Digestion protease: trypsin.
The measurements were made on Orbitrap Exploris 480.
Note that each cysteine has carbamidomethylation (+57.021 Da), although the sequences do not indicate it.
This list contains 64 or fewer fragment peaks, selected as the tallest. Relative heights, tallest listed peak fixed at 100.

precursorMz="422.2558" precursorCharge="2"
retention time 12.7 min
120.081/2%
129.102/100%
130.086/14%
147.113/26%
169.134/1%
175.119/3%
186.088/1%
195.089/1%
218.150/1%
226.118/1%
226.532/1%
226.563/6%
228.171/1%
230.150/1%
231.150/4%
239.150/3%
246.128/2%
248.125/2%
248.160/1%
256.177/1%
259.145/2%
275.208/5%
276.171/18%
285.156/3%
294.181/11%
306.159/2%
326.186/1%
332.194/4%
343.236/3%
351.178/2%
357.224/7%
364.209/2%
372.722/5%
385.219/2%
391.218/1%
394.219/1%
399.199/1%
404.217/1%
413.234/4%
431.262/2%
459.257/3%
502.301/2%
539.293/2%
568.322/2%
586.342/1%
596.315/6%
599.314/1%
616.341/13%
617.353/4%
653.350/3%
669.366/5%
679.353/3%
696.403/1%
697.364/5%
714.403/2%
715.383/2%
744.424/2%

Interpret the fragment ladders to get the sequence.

Precursor record: m/z 422.2558 | charge 2+ | neutral mass 842.497 Da.

y ions, from the C-terminus, starting at water plus a proton (19.018):
y1 147.113: +128.095 = K
y2 218.150: +71.037 = A
y3 332.194: +114.044 = N
y4 431.262: +99.068 = V
y5 502.301: +71.039 = A
y6 616.341: +114.040 = N
Difference between MH+ and the last y ion: 227.16 = possibly K + V (order not shown)

Reading, N- to C-terminus: <227.16>NAVNAK (unresolved stretches are given as masses).

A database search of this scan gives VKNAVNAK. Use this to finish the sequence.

227.16 = VK (calculated 227.163)
The peptide's calculated mass is 842.497 Da.

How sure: 99%
Labelled peaks:
y1-18: 129.102
y1-17: 130.086
y1: 147.113
y2: 218.150
b2: 228.171
int. NAV: 285.156
y3: 332.194
y7-17(2+): 364.209
y7(2+): 372.722
int. NAVN: 399.199
y4: 431.262
y5: 502.301
y6-17: 599.314
y6: 616.341